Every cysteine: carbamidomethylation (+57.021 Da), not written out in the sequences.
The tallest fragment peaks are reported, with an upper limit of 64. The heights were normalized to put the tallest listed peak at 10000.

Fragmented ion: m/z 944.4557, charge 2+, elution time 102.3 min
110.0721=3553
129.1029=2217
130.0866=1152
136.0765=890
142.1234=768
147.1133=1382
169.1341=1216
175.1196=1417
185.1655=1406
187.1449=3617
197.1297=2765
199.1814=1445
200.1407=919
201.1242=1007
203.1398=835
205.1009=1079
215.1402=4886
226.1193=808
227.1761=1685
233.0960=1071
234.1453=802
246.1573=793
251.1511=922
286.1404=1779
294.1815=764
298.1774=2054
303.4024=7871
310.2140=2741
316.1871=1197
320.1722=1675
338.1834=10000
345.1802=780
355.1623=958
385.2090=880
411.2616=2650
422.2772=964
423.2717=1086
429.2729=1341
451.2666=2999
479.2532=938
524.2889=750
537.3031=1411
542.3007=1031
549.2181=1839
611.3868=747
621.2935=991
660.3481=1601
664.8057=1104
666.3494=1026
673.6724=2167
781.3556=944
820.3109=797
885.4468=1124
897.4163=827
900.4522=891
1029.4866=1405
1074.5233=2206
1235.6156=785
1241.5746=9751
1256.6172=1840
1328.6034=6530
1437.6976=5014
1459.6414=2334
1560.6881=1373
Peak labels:
m/z 147.1133: y1 +K
m/z 294.1815: y2 +F
m/z 422.2772: y3 +K
m/z 537.3031: y4 +D
m/z 666.3494: y5 +E
m/z 900.4522: y7 +AY
m/z 1029.4866: y8 +E
m/z 1241.5746: y10 +PD
m/z 621.2935: y10++
m/z 1328.6034: y11 +S
m/z 664.8057: y11++
m/z 1459.6414: y12 +M
m/z 1560.6881: y13 +T
m/z 215.1402: b2 +LT
m/z 429.2729: b4 +LT
m/z 129.1029: y1-H2O
m/z 130.0866: y1-NH3
m/z 197.1297: b2-H2O
m/z 310.2140: b3-H2O
m/z 411.2616: b4-H2O
m/z 542.3007: b5-H2O
m/z 187.1449: a2
m/z 205.1009: TM-CO internal
m/z 233.0960: TM internal
m/z 298.1774: TLT-H2O internal
m/z 316.1871: TLT internal
m/z 136.0765: immonium Y
ID: LTLTMSPDEAYEDKFK
Assignment confidence: very high
Close rivals: none found
Modifications: none; Theoretical neutral mass: 1886.8972 Da; Precursor mass error: -0.2 ppm; Bond coverage: 12 of 15; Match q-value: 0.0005; Protein match: Presequence protease, mitochondrial (CG3107, Q9V9E3); Species: Drosophila melanogaster; Residues the ladder does not order: L1-T2, P7-D8, A10-Y11

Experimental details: Biological source: Drosophila melanogaster. Proteolysis: trypsin. Fragmentation = HCD.